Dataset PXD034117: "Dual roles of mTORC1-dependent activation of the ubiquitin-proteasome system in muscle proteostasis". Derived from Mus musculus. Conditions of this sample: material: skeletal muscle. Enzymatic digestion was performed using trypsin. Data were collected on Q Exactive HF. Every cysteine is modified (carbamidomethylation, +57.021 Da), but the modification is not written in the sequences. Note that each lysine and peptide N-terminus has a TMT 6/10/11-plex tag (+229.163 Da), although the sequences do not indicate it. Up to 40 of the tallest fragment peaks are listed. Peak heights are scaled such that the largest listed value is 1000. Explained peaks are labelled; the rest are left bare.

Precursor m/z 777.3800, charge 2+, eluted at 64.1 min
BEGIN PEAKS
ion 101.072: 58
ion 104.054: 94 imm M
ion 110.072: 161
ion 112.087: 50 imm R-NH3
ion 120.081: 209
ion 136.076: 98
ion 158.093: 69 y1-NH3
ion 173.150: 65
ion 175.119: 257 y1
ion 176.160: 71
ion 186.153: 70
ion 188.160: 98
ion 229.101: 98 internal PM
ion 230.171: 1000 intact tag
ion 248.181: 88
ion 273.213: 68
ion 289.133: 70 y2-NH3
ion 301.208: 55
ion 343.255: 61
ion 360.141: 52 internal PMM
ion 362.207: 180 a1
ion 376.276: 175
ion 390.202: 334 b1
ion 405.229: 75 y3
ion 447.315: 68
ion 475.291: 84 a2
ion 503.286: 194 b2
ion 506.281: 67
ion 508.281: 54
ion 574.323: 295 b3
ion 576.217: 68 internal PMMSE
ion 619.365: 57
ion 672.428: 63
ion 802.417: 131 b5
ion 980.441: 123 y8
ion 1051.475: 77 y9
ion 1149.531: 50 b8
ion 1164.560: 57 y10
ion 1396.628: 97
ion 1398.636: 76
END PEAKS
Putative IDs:
1. CLAPMMSEVMR | almost certain, 99%
Calculated monoisotopic mass: 1552.7437 Da
Precursor error: +1.1 ppm
Species: Mus musculus